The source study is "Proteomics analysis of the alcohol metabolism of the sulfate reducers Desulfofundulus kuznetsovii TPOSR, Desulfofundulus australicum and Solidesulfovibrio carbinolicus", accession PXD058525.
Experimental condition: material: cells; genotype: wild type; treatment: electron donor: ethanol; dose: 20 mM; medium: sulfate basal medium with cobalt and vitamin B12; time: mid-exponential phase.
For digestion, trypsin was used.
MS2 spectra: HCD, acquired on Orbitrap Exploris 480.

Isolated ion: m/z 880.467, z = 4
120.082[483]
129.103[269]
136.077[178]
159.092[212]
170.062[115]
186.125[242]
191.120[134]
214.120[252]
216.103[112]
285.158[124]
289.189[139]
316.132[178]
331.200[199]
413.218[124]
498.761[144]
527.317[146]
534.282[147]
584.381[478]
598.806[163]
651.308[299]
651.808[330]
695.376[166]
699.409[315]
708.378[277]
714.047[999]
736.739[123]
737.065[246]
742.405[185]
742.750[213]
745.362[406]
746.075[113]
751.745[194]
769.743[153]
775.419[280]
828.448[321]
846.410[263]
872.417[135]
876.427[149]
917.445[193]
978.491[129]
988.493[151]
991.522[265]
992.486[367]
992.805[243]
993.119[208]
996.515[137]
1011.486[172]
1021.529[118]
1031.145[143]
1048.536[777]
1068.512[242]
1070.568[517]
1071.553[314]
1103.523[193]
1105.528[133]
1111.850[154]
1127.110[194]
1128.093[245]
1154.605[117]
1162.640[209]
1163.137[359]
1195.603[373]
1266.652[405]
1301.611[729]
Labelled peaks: 289.189: y3; 584.381: y6; 699.409: y7; 828.448: y8; 991.522: y9; 1048.536: y10; 1195.603: y11; 1266.652: y12; 527.317: b5; 1070.568: b20²⁺; 714.047: b20³⁺; 1127.110: b21²⁺; 751.745: b21³⁺; 1162.640: b22²⁺; 775.419: b22³⁺; 129.103: y1-H2O; 285.158: int NGI; 120.082: immonium F; 136.077: immonium Y; 1163.137: b22²⁺ 13C
Possible sequences:
  LAVKN[+0.9840]GVHDALKDHLIENNGIAFGYEDPVVAAK (moderate)
  LAVKNGVHDALKDHLIENN[+0.9840]GIAFGYEDPVVAAK (very weak)
Localization is not certain.
Precursor neutral mass: 3517.839 Da